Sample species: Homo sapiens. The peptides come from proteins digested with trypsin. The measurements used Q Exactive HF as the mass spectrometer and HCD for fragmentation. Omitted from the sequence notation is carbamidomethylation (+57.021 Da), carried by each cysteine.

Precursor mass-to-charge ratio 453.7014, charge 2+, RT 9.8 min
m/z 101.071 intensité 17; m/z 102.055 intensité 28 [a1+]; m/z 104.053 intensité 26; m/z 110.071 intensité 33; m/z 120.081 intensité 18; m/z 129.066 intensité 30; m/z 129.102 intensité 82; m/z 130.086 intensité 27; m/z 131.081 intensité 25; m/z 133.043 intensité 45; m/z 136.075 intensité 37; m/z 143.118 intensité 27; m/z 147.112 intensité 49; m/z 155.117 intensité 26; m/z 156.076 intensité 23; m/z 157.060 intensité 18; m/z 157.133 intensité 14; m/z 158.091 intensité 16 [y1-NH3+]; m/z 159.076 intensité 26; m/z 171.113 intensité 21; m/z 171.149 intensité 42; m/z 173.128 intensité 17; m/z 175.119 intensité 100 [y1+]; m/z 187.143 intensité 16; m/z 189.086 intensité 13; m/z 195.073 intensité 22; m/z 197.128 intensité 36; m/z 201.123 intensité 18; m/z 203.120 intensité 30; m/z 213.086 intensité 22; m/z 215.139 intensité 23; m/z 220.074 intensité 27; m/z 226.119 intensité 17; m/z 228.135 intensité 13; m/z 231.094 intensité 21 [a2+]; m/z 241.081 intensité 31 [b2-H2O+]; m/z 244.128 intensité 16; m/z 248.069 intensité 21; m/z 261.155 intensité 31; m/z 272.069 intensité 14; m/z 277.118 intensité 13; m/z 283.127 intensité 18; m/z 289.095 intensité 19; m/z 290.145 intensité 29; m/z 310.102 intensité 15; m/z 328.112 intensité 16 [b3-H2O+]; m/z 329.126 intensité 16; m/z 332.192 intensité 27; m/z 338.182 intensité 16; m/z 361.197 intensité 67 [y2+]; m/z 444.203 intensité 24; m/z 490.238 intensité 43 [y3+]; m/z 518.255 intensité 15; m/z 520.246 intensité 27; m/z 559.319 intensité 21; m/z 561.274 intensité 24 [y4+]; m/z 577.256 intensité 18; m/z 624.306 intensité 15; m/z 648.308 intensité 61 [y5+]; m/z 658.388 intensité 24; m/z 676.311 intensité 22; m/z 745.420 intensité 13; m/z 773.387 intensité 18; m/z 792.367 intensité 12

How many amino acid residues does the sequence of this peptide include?
7 residues.

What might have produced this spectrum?
EESAEWR (prob. 99%)